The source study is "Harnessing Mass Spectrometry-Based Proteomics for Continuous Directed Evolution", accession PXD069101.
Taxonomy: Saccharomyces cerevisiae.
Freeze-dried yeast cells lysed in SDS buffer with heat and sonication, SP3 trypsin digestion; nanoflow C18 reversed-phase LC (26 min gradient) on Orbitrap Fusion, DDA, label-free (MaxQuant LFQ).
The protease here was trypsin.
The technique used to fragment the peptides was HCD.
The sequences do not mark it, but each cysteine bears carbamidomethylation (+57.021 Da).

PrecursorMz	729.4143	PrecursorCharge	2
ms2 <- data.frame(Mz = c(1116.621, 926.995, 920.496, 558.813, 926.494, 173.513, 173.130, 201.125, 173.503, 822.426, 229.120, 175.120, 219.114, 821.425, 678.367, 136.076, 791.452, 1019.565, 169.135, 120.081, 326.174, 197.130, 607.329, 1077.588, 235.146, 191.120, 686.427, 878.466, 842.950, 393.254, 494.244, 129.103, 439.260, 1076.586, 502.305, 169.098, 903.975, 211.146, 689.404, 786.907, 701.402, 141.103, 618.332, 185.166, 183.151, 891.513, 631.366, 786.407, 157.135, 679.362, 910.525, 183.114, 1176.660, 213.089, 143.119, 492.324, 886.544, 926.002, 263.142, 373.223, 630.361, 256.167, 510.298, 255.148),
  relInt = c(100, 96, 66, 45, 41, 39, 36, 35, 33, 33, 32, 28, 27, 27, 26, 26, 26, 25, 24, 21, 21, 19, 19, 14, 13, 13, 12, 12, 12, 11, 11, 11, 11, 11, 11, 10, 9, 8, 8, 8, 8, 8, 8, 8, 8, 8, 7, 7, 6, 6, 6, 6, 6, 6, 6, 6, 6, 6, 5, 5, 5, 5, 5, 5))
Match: IDIPVELALMTSR
Chance of being right: 99%
Error: +12.4 ppm | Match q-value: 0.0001 | Measured neutral mass: 1456.814 Da
Annotation:
1116.621: y10
920.496: y8
558.813: y10^2+
201.125: a2
229.120: b2
175.120: y1
678.367: y6
791.452: y7
1019.565: y9
326.174: int DIP
607.329: y5
494.244: y4
439.260: b4
510.298: int PVELA